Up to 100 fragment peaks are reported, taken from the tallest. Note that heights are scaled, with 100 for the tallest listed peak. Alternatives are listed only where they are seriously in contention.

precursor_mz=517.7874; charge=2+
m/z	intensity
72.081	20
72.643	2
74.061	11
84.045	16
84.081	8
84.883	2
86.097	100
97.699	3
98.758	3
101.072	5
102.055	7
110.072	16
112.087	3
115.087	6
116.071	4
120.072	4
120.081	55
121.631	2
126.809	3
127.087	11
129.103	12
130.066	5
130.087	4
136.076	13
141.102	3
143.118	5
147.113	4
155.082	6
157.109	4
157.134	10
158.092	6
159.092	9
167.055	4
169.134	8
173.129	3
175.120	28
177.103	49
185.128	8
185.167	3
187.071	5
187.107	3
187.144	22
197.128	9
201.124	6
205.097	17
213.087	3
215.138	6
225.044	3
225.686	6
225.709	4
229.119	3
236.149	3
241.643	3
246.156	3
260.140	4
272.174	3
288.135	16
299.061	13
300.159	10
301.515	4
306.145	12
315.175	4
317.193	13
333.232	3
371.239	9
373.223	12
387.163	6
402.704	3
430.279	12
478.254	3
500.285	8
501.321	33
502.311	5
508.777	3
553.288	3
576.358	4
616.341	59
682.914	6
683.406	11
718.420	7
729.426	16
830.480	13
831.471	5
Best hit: GFTLDALAAR
Posterior probability: 99%
Mods: none
Elemental formula: C46H75N13O14
Calculated mass: 1033.5556 Da
Explained intensity: 62%
Bonds covered: 8 of 9
Source protein: XRE family transcriptional regulator (OGH68_05000, A0ABY6I1P4)
Position in protein: 23-32
Organism: Streptomyces peucetius
Observed mass: 1033.560 Da
Stretches of unproven order: G1-F2
Peaks accounted for:
Imm-L/I 86.097
y6 616.341
Imm-F 120.081
a2 177.103
y5 501.321
y1 175.120
int TL-CO 187.144
b2 205.097
y7 729.426
b3-H2O 288.135
y3 317.193
y8 830.480
y4 430.279
b3 306.145
Imm-T 74.061
y6-NH3(2+) 300.159
int AL-CO 157.134
int TL-H2O 197.128
int AL 185.128
int TL 215.138
int LD-CO 201.124
y1-NH3 158.092
int DA 187.071
y1-H2O 157.109
y2 246.156
int LD 229.119
Imm-R-NH3 112.087
precursor-H2O(2+) 508.777

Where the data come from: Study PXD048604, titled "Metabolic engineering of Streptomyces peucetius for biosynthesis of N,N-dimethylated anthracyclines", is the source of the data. Source species: Streptomyces peucetius subsp. caesius. Digestion of the proteins employed trypsin. The instrument in this experiment was Q Exactive HF; ions were fragmented by HCD.